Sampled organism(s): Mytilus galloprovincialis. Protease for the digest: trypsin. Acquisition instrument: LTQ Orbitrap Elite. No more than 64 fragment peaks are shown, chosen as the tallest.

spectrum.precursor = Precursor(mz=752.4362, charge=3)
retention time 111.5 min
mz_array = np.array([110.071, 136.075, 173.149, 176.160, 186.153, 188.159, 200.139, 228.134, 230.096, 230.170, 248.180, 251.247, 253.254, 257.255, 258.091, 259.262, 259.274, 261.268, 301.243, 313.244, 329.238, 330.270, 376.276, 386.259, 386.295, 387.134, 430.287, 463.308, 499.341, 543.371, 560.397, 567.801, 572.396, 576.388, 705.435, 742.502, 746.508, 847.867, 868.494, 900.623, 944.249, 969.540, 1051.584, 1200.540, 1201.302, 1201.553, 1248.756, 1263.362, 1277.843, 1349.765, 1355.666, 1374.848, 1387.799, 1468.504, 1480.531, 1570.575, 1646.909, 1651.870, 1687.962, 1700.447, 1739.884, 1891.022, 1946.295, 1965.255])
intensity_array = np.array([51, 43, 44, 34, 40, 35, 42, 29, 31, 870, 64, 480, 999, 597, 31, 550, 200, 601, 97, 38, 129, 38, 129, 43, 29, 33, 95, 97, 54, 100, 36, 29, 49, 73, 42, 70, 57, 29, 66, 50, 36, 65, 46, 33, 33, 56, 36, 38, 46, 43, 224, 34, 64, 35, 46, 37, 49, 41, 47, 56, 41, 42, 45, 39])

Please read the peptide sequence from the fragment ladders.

At charge 3+, a precursor m/z of 752.4362 gives a neutral mass of 2254.287 Da.

For the y series, read from the C-terminus and start from water plus a proton (19.018):
y1 376.276: +357.258 = K(+229.16)
y2 463.308: +87.032 = S
y3 576.388: +113.080 = L/I
y4 705.435: +129.047 = E
y5 868.494: +163.059 = Y
y6 969.540: +101.046 = T
y ion 1355.666: +386.126 = a gap, not read here
Beyond the last y ion, up to the whole peptide (MH+): 899.63 = a gap, not read here

b ions read from the N-terminal end; the starting point is a proton (1.007):
b1 329.238: +328.231 = V with the terminal +229.16
b2 430.287: +101.049 = T
b3 543.371: +113.084 = L/I
b4 900.623: +357.252 = K(+229.16)
b ion 1387.799: +487.176 = a gap, not read here

These singly charged ions give only part of the sequence: [TMT6plex]-VTLK[TMT6plex](386.126 Da)TYELSK[TMT6plex]. L stands for leucine or isoleucine, which have the same mass.

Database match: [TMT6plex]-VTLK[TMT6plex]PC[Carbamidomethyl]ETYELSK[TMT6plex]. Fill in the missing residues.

Gap 386.126 -> PC[Carbamidomethyl]E (386.126)
Peptide mass: 2254.285 Da (calculated).

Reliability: almost certain
Peak identities: 136.08 [Imm-Y], 230.17 [whole tag], 301.24 [a1], 329.24 [b1], 376.28 [y1], 430.29 [b2], 463.31 [y2], 499.34 [b5^2+], 543.37 [b3], 576.39 [y3], 705.44 [y4], 868.49 [y5], 900.62 [b4], 969.54 [y6], 1355.67 [y9], 1387.80 [b8]